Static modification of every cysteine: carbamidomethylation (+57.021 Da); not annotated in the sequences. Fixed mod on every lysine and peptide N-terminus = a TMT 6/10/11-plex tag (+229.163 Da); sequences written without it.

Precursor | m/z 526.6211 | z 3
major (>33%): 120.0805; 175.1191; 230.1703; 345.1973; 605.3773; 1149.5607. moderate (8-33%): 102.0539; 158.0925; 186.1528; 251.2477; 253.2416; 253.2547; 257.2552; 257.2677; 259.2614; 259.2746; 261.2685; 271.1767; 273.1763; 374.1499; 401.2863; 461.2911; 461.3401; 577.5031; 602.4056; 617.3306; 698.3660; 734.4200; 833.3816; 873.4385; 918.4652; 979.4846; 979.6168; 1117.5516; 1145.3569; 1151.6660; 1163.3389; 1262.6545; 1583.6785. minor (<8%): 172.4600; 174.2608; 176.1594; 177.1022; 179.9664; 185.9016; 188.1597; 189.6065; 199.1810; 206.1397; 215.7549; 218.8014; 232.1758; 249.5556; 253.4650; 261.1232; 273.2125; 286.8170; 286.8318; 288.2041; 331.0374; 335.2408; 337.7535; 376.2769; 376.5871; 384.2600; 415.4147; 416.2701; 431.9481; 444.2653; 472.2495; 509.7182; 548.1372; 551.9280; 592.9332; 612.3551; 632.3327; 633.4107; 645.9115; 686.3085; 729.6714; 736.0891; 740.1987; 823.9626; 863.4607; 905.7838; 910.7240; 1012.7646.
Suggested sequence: DVRDEEGFLIR (confidence 99%)
Modified residues: only the fixed ones
Elemental formula: C66[13C]4H113N18[15N]O22
Error: +0.2 ppm
Backbone bonds with an ion: 8 of 10
Organism: Mytilus galloprovincialis
Precursor neutral mass: 1576.841 Da
Order not shown by the fragments: R3-D4, G7-F8
Assigned peaks: 175.1191 is y1+ +R | 288.2041 is y2+ +I | 401.2863 is y3+ +L | 605.3773 is y5+ +GF | 734.4200 is y6+ +E | 863.4607 is y7+ +E | 617.3306 is y10++ +VRD | 345.1973 is b1+ +D | 444.2653 is b2+ +V | 158.0925 is y1-NH3+ | 271.1767 is y2-NH3+ | 384.2600 is y3-NH3+ | 698.3660 is b4-NH3+ | 416.2701 is a2+ | 102.0539 is imm. E | 120.0805 is imm. F | 230.1703 is intact tag

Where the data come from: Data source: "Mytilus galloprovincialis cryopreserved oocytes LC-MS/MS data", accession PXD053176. Material from Mytilus galloprovincialis was analysed. Digestion of the proteins employed trypsin. Note that the instrument was LTQ Orbitrap Elite.